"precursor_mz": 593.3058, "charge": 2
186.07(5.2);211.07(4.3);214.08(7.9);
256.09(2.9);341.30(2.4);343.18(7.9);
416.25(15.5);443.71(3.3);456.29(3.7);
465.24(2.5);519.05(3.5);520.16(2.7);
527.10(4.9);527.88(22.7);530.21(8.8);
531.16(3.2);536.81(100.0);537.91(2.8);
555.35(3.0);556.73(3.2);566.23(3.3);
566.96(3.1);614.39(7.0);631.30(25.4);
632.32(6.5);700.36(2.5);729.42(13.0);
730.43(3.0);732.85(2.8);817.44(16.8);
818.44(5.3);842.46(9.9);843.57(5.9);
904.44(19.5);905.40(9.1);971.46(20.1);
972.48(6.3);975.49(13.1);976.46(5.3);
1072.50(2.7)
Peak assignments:
416.25,y(4)
530.21,y(5)
631.30,y(6)
817.44,y(7)
904.44,y(8)
975.49,y(9)
1072.50,y(10)
536.81,y(10)++
211.07,b(2)
555.35,b(5)
214.08,y(2)-H2O
614.39,y(6)-NH3
527.88,y(10)-H2O++
341.30,a(4)
531.16,y(5) 13C
632.32,y(6) 13C
818.44,y(7) 13C
905.40,y(8) 13C
976.46,y(9) 13C
Best match: IPASWTNPSGR
Estimated confidence: near certain
Mods: none | Calculated monoisotopic mass: 1184.5938 Da | Share of listed intensity explained: 71% | Bonds covered: 7 of 10 | Order not fixed by the main ion series: P8-R11

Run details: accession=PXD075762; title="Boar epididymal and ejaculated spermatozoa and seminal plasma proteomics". The sample was taken from Sus scrofa domesticus. The sample: strain: Pietrain; material: ejaculated spermatozoa; health: mature fertile; fraction: gel band 3; extract: SDS extraction, SDS-PAGE in-gel tryptic digest. The peptides result from digestion with trypsin. Run on LTQ Orbitrap Velos, fragmented with CID. Fragment tolerance: 0.5 m/z.